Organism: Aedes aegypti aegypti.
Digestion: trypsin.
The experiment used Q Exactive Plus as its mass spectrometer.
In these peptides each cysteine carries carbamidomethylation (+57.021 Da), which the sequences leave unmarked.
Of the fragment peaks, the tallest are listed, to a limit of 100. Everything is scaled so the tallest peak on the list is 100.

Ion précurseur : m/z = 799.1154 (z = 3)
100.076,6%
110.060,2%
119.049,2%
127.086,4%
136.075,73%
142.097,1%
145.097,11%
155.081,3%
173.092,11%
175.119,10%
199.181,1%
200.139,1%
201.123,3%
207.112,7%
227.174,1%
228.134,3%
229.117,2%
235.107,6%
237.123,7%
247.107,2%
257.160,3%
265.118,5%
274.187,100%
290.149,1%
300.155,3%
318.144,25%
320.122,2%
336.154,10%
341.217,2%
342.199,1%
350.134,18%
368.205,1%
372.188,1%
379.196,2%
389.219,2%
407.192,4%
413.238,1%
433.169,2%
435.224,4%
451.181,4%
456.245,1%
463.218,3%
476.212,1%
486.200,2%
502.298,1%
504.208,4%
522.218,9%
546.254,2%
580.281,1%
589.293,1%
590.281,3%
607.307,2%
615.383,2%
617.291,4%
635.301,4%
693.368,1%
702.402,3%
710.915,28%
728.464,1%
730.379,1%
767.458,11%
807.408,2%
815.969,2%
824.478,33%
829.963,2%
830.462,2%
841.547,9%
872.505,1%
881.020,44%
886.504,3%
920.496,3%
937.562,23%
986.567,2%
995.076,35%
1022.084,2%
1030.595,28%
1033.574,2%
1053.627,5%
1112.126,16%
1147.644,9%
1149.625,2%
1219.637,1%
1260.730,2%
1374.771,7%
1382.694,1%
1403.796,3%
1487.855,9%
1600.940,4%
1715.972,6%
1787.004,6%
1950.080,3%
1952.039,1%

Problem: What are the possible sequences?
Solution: ATYADIINLPNRPDILLIDVR [99%]

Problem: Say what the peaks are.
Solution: y1 at 175.119, y2 at 274.187, y4 at 502.298, y5 at 615.383, y6 at 728.464, y7 at 841.547, y9 at 1053.627, y12++ at 710.915, y13++ at 767.458, y14++ at 824.478, y15++ at 881.020, y16++ at 937.562, y17++ at 995.076, y18++ at 1030.595, y19++ at 1112.126, b2 at 173.092, b3 at 336.154, b4 at 407.192, b5 at 522.218, b6 at 635.301, y2-NH3 at 257.160, y3-NH3 at 372.188, y12-NH3 at 1403.796, y12-NH3++ at 702.402, y14-NH3++ at 815.969, y15-NH3++ at 872.505, y17-NH3++ at 986.567, y18-NH3++ at 1022.084, b2-H2O at 155.081, b3-H2O at 318.144, b5-H2O at 504.208, b6-H2O at 617.291, b7-H2O at 730.379, a2 at 145.097, a4 at 379.196, a6 at 607.307, internal-II-CO at 199.181, internal-IN-CO at 200.139, internal-DI-CO at 201.123, internal-YA-CO at 207.112, internal-II at 227.174, internal-IN at 228.134, internal-DI at 229.117, internal-YA at 235.107, internal-TY-CO at 237.123, internal-TY-H2O at 247.107, internal-TY at 265.118, internal-ADI at 300.155, internal-IIN at 341.217, internal-DII at 342.199, internal-YAD at 350.134, internal-PNR at 368.205, internal-ADII at 413.238, internal-TYAD at 451.181, internal-DIIN at 456.245, internal-YADI at 463.218, internal-PNRPD at 580.281, internal-PNRPDI at 693.368, imm Y at 136.075